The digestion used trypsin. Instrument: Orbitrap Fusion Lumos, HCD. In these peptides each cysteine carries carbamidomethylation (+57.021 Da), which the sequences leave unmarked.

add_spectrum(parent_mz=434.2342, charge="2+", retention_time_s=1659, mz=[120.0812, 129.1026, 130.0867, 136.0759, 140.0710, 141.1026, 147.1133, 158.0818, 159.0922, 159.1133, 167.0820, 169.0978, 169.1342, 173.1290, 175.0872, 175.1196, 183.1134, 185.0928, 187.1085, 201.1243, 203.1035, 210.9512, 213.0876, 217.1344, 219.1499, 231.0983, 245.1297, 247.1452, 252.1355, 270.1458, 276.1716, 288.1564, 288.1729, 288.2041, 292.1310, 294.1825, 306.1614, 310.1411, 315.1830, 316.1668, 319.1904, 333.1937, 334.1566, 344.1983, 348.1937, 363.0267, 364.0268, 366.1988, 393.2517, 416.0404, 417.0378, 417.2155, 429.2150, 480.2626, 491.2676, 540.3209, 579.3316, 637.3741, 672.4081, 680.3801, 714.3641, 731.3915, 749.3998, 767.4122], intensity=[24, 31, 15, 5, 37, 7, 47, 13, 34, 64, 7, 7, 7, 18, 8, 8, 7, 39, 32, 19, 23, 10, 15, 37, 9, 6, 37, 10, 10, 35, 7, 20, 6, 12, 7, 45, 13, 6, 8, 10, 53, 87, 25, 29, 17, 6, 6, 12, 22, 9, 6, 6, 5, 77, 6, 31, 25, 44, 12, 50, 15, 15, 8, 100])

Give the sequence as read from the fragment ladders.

The neutral mass calculated from the precursor m/z 434.2342 and charge 2+ is 866.454 Da.

y ions read from the C-terminal end; the starting point is water plus a proton (19.018):
y1 147.1133: +128.0955 = K
y2 294.1825: +147.0692 = F
y3 393.2517: +99.0692 = V
y4 540.3209: +147.0692 = F
y5 637.3741: +97.0532 = P
Delta mass, final y ion to intact peptide (MH+): 230.09 = a mass that would fit E + T

So far the sequence reads [gap 230.09]PFVFK, with masses in place of the unread parts.

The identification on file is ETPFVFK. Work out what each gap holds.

ET weighs 230.090, for the gap of 230.09.
The whole peptide comes to 866.454 Da, against 866.454 measured.

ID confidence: very strong, 98%
Fragment assignments:
immonium F 120.08
y1-H2O 129.10
y1-NH3 130.09
y1 147.11
a2 203.10
b2-H2O 213.09
b2 231.10
y2-H2O 276.17
y2 294.18
b3-H2O 310.14
y5++ 319.19
internal PFV 344.20
y3 393.25
internal PFVF 491.27
y4 540.32
y5 637.37
Likely also present: VSTVFWK (2+, m/z 433.74): b2 187.11, b3 288.16, y2 333.19, y3 480.26, y4 579.33, y5 680.38, y6 767.41